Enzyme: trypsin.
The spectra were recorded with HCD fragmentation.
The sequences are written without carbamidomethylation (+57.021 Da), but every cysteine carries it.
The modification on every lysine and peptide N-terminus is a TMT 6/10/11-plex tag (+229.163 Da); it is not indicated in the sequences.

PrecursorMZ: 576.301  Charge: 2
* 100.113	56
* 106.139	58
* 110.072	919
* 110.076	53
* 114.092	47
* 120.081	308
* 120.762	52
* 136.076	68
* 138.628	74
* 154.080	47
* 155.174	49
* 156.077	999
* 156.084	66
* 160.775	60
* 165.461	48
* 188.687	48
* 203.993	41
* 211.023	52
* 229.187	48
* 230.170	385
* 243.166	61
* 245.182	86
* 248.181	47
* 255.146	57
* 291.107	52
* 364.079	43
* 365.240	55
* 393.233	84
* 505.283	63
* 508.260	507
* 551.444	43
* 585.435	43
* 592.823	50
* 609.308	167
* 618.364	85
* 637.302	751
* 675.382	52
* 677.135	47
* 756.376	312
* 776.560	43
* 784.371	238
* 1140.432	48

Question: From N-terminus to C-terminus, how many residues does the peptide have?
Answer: Residue count: 7.

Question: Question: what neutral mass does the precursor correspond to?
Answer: 1150.587 Da, the result of (m/z minus 1.00728) times 2.

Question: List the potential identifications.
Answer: YDEFLVH
Match confidence: 0.98
Not ruled out: none in contention

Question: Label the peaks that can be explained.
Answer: y1 156.08, y2 255.15, b1 393.23, b2 508.26, b3 637.30, b4 784.37, a1 365.24, a3 609.31, a4 756.38, Imm-H 110.07, Imm-F 120.08, Imm-Y 136.08, cleaved tag 230.17

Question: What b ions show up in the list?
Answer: b1, b2, b3 and b4.

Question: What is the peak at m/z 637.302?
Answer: Assignment for m/z 637.302: b3, i.e. the first 3 residues (YDE), charge 1+.

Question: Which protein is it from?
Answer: G patch domain-containing protein 1 (GPATCH1, Q9BRR8), residues 516 to 522.